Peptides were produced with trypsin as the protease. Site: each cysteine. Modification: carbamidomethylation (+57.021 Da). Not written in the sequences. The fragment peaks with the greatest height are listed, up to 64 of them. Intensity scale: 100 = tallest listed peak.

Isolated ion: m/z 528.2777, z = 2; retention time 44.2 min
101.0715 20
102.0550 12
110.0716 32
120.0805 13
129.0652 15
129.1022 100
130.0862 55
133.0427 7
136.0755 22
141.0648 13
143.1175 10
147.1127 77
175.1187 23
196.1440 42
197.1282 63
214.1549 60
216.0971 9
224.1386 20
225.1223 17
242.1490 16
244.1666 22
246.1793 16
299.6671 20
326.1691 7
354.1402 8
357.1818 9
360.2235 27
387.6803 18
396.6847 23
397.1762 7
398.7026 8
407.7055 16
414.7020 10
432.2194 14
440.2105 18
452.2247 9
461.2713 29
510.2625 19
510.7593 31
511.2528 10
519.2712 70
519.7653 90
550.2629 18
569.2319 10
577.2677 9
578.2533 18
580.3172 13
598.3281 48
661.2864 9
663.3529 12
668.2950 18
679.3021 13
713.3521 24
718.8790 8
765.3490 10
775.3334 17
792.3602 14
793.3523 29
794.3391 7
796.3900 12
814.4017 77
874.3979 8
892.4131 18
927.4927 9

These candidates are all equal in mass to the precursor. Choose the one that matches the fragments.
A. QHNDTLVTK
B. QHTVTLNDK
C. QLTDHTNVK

Choice C (QLTDHTNVK).

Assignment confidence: 99%
Peak annotations: {"y1": 147.1127, "y2": 246.1793, "y3": 360.2235, "y4": 461.2713, "y5": 598.3281, "y5++": 299.6671, "y6": 713.3521, "y6++": 357.1818, "y7": 814.4017, "y7++": 407.7055, "y8": 927.4927, "b2": 242.1490, "y1-H2O": 129.1022, "y1-NH3": 130.0862, "y5-H2O": 580.3172, "y7-H2O": 796.3900, "y7-H2O++": 398.7026, "b2-H2O": 224.1386, "b2-NH3": 225.1223, "b3-NH3": 326.1691, "b4-H2O": 440.2105, "b5-H2O": 577.2677, "b5-NH3": 578.2533, "b6-NH3": 679.3021, "b7-H2O": 792.3602, "b7-NH3": 793.3523, "b7-H2O++": 396.6847, "b7-NH3++": 397.1762, "b8-NH3": 892.4131, "a1": 101.0715, "a2": 214.1549, "parent-H2O++": 519.2712, "parent-NH3++": 519.7653, "internal TN": 216.0971, "internal TDH": 354.1402, "internal HTNV": 452.2247, "Imm-H": 110.0716}